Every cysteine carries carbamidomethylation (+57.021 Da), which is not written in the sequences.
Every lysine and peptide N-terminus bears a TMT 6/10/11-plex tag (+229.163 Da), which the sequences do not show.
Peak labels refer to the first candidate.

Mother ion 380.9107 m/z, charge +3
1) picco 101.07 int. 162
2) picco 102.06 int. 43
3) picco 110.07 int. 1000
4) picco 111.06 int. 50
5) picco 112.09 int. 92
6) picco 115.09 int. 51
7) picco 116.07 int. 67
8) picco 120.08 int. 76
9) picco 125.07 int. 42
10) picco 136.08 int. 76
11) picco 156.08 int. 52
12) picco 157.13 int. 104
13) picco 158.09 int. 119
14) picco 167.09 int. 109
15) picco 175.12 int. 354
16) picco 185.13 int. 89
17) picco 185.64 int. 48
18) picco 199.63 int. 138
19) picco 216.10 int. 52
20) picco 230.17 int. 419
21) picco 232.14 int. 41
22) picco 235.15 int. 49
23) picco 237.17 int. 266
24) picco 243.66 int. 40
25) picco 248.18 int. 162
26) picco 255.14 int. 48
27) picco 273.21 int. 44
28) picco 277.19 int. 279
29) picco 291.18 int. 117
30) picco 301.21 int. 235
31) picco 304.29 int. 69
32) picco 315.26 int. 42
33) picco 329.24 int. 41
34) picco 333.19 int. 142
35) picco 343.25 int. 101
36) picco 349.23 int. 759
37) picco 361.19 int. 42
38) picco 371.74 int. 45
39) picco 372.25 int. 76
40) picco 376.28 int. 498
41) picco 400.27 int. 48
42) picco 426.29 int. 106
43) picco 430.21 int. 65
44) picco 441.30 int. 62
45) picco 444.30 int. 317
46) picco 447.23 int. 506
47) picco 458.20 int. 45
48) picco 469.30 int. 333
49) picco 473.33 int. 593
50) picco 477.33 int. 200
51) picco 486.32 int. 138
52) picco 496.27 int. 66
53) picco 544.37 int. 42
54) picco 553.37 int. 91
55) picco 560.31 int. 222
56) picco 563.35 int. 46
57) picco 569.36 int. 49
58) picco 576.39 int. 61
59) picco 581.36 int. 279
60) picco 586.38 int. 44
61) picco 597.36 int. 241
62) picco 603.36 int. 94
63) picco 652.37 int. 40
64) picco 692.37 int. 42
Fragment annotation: 376.28 is y1; 473.33 is y2; 237.17 is y2^2+; 544.37 is y3; 301.21 is b1; 469.30 is b3; 597.36 is b4; 273.21 is a1; 441.30 is a3; 569.36 is a4; 101.07 is Imm-Q; 230.17 is tag ion
What it could be:
1. APAQAPK (prob. 99%)
Mods: only the fixed ones | Molecular formula: C46[13C]8H91N11[15N]2O13 | Calculated mass: 1139.7068 Da | Mass error: +3.0 ppm | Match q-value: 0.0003

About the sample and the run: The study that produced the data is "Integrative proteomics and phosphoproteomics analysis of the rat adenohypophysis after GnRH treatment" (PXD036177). The material is from Rattus norvegicus. Conditions of this sample: material: adenohypophysis; multiplexed conditions: negative control and GnRH (gonadorelin) treated. Digest: trypsin. Precursors were fragmented using HCD; instrument: Q Exactive HF.